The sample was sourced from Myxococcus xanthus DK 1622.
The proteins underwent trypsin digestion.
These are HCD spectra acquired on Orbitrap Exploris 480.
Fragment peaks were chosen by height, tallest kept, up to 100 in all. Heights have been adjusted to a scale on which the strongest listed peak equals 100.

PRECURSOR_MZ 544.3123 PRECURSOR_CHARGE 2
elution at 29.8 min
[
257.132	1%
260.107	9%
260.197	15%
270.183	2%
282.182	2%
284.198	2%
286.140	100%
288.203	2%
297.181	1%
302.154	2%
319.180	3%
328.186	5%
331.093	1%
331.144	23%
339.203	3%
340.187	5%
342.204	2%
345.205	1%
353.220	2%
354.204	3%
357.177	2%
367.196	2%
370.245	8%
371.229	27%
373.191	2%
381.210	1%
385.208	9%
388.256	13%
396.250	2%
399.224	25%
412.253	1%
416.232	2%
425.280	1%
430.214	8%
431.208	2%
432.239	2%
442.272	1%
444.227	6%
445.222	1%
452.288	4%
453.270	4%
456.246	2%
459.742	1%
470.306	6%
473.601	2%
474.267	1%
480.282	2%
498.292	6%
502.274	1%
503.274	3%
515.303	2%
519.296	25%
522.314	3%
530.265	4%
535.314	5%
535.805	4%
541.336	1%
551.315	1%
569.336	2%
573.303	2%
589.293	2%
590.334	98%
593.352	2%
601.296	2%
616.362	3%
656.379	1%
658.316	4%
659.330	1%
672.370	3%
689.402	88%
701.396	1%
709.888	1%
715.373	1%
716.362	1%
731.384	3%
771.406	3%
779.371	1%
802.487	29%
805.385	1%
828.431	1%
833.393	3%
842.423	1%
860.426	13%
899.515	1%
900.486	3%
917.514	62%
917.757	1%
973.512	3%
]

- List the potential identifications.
  GLDLVAMQIK (99%)

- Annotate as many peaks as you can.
  260.107 (internal MQ); 260.197 (y2); 284.198 (internal LVA); 286.140 (b3); 302.154 (internal VAM); 328.186 (internal DLV); 331.144 (internal AMQ); 342.204 (internal LDL); 345.205 (y6(2+)); 370.245 (y3-H2O); 371.229 (y3-NH3); 373.191 (internal MQI); 381.210 (b4-H2O); 388.256 (y3); 399.224 (b4); 430.214 (internal VAMQ); 444.227 (internal AMQI); 480.282 (b5-H2O); 498.292 (b5); 502.274 (y4-NH3); 519.296 (y4); 535.805 (precursor-NH3(2+)); 541.336 (a6); 551.315 (b6-H2O); 569.336 (b6); 573.303 (y5-NH3); 590.334 (y5); 672.370 (y6-NH3); 689.402 (y6); 802.487 (y7); 828.431 (b8); 900.486 (y8-NH3); 917.514 (y8)

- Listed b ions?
  b3, b4, b5, b6 and b8.

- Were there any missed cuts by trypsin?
  The peptide contains none.